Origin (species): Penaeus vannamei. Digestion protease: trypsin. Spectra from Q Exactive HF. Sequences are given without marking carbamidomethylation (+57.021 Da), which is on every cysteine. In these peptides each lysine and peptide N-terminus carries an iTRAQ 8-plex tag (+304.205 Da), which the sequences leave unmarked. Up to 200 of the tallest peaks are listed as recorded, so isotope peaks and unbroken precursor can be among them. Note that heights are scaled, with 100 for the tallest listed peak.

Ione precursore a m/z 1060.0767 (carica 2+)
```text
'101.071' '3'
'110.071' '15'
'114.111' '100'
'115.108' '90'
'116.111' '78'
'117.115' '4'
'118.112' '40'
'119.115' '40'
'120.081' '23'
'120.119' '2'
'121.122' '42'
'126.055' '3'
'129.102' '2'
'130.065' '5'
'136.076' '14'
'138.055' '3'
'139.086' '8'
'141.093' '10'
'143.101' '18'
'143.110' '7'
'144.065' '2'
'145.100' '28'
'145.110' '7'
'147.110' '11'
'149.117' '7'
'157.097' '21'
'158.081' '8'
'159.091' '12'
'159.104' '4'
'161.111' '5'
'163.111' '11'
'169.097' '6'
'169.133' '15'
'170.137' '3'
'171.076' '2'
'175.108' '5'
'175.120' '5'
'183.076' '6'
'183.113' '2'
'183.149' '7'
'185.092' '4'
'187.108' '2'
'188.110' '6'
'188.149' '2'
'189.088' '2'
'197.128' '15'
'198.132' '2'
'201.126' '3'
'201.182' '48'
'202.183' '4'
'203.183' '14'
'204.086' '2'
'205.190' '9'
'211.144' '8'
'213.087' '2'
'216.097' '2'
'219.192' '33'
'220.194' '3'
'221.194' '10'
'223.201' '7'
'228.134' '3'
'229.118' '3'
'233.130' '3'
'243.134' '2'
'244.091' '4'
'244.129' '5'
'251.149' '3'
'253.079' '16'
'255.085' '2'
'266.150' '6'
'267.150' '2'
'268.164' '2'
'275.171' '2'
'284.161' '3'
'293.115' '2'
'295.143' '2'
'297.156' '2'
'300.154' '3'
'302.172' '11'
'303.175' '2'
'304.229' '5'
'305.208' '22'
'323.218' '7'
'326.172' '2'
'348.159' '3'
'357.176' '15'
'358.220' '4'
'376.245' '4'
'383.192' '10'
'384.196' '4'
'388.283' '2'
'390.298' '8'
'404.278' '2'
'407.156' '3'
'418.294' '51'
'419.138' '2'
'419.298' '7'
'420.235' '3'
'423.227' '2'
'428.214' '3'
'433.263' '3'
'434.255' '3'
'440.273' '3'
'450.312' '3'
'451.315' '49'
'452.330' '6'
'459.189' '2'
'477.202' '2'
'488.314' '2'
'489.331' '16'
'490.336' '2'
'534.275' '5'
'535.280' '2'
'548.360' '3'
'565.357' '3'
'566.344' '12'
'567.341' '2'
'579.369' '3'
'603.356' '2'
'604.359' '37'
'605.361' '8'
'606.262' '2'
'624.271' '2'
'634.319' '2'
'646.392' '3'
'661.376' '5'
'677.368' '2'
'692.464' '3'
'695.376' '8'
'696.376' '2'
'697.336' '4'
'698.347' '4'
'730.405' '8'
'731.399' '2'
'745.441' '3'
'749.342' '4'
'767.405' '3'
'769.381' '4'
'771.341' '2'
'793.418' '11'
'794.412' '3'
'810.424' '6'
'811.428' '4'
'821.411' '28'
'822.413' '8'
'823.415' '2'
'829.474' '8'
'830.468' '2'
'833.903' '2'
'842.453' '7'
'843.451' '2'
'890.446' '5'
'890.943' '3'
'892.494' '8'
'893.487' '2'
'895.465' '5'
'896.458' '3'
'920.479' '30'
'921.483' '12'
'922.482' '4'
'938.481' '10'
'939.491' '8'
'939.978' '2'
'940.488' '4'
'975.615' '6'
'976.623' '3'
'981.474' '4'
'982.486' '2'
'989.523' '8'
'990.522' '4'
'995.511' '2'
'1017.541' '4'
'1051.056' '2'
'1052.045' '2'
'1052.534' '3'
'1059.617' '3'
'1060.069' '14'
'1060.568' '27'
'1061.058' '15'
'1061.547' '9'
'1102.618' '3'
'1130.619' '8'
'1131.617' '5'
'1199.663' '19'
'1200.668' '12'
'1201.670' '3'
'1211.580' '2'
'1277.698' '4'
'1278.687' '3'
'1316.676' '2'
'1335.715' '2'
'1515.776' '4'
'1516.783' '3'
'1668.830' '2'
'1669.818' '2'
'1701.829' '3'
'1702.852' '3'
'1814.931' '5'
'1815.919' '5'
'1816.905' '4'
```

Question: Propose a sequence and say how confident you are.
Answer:
* LADGCVPIFFEDK, probability 0.99

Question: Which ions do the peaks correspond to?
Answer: 114.111: reporter | 115.108: reporter | 116.111: reporter | 117.115: reporter | 118.112: reporter | 119.115: reporter | 120.119: reporter | 121.122: reporter | 244.091: internal ADG | 390.298: a1 | 418.294: b1 | 419.298: b1 M+1 | 451.315: y1 | 489.331: b2 | 490.336: b2 M+1 | 566.344: y2 | 604.359: b3 | 605.361: b3 M+1 | 634.319: internal PIFFE | 661.376: b4 | 677.368: y3-H2O | 695.376: y3 | 696.376: y3 M+1 | 793.418: a5 | 821.411: b5 | 822.413: b5 M+1 | 823.415: b5 M+2 | 842.453: y4 | 843.451: y4 M+1 | 920.479: b6 | 921.483: b6 M+1 | 922.482: b6 M+2 | 989.523: y5 | 990.522: y5 M+1 | 1017.541: b7 | 1051.056: prec-H2O^2+ | 1060.069: prec^2+ | 1060.568: prec^2+ M+1 | 1102.618: y6 | 1130.619: b8 | 1131.617: b8 M+1 | 1199.663: y7 | 1200.668: y7 M+1 | 1201.670: y7 M+2 | 1277.698: b9 | 1515.776: y10 | 1516.783: y10 M+1 | 1668.830: b12 | 1701.829: y12

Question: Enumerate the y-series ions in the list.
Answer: y1, y2, y3, y4, y5, y6, y7, y10 and y12.

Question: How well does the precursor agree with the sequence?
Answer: The m/z should be 1060.0713 in theory, so the error is +5.1 ppm.

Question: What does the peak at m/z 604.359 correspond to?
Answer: mz=604.359; ion=b3; description=the first 3 residues (LAD), charge 1+

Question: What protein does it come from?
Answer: Pacifastin light chain (C7M84_012148, A0A423SZH0), residues 807 to 819 (shared; other genes: 1).